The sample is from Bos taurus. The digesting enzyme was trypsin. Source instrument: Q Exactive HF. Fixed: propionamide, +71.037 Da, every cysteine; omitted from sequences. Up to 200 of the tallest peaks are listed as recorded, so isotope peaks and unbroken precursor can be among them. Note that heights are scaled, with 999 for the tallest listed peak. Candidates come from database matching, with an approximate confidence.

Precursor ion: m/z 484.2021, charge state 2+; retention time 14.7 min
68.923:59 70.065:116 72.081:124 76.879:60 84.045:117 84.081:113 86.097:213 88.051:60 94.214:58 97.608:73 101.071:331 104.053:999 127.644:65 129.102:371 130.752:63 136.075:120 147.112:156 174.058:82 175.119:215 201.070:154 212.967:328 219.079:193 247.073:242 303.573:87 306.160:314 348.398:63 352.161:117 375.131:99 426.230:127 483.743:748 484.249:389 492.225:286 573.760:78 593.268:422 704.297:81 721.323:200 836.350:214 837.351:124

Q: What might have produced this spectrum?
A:
* MDQTGEMR (0.99)

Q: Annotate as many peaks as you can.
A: 84.045 imm. E-H2O | 101.071 imm. Q | 104.053 imm. M | 175.119 y1 | 219.079 a2 | 247.073 b2 | 306.160 y2 | 352.161 y6-H2O++ | 375.131 b3 | 492.225 y4 | 593.268 y5 | 704.297 y6-NH3 | 721.323 y6 | 836.350 y7 | 837.351 y7 13C

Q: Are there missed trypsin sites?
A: There are none.